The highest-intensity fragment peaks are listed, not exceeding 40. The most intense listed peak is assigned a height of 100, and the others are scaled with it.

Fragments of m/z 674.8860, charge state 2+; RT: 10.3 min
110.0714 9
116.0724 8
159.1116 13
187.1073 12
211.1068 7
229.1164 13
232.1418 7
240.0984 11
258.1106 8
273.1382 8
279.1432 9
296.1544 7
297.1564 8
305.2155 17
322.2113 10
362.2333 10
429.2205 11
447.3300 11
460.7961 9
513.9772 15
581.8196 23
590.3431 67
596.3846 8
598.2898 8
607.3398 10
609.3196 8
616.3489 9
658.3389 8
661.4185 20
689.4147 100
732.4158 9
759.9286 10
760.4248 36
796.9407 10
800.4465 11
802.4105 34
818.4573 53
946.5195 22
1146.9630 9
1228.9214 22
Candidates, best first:
#1 [TMTpro]-GIDVEQVSVV (prob. 95%)
Calculated monoisotopic mass: 1347.7570 Da
Mass error: +0.3 ppm
Intensity explained: 54%
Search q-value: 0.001
Stretches of unproven order: I2-D3, V7-V10
Fragment assignments:
159.1116  int(VS-CO)
187.1073  int(VS)
229.1164  int(ID)
240.0984  int(EQ-H2O)
258.1106  int(EQ)
305.2155  intact tag
362.2333  b_1
447.3300  a_2
590.3431  b_3
661.4185  a_4
689.4147  b_4
800.4465  b_5-H2O
818.4573  b_5
946.5195  b_6

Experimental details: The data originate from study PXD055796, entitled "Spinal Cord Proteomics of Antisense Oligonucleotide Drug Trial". Taxon: Homo sapiens. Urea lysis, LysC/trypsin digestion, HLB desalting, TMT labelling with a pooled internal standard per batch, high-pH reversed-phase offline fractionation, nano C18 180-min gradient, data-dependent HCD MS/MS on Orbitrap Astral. Sample conditions: run type: fraction series; material: spinal cord tissue; extract: high-pH reversed-phase peptide fraction; fraction: 57. For digestion, trypsin was used. Mass spectrometer Orbitrap Astral, fragmentation HCD.